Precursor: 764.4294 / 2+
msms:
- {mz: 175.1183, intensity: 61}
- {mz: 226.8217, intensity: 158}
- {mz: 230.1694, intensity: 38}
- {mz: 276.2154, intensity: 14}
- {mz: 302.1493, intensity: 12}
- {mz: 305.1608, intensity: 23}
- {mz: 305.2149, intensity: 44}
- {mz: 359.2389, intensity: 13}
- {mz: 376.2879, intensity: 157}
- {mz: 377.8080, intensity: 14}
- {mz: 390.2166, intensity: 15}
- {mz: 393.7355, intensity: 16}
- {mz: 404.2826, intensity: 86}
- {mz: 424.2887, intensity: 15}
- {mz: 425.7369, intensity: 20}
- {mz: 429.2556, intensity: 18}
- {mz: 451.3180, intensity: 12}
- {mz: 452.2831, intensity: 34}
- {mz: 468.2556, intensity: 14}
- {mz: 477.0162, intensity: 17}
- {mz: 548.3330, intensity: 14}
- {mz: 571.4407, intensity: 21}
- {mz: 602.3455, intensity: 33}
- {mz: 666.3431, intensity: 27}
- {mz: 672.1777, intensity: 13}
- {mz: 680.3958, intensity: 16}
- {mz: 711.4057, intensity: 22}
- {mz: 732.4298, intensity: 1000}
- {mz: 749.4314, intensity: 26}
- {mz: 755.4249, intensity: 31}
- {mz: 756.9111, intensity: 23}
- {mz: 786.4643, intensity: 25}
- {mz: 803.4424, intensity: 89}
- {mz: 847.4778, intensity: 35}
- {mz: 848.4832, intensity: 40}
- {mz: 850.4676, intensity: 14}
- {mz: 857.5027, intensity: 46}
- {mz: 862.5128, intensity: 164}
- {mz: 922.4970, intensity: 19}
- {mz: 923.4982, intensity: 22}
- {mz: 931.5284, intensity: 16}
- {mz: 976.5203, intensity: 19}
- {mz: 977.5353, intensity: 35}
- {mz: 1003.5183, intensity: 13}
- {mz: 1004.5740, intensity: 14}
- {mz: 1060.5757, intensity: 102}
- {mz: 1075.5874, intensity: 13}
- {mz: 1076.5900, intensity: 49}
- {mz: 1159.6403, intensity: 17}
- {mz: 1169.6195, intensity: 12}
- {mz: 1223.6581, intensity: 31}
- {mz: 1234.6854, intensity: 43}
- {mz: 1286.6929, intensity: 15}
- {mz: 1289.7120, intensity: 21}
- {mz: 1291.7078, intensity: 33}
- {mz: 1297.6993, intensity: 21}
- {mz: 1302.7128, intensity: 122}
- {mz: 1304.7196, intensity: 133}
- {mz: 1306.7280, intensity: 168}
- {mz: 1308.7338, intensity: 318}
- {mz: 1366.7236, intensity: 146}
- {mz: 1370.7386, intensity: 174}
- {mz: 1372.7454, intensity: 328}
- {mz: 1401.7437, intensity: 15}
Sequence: [TMTpro]-VM[Oxidation]DLAAFTLAR (0.90)
Chemical formula: C62[13C]7H115N15[15N]2O19S
Calculated monoisotopic mass: 1526.8451 Da
Order not shown by the fragments: A6-T8, L9-A10
Annotated peaks:
y1	175.1183
tag ion	305.2149
y3	359.2389
a1	376.2879
b1	404.2826
b3-64	602.3455
b3	666.3431
prec-64^2	732.4298
y7	749.4314
prec-18^2	755.4249
b5-64	786.4643
b5	850.4676
b6-64	857.5027
y8	862.5128
y9	977.5353
b7-64	1004.5740
y10-64	1060.5757
b8	1169.6195
Likely also present: [TMTpro]-FVEGGQLGIFR, 2+, precursor 763.94. Ions: b3 680.3958, y8 847.4778, b6 922.4970, y9 976.5203, y10 1075.5874

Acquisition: The digest was prepared with trypsin. Instrument for these spectra: Orbitrap Fusion Lumos.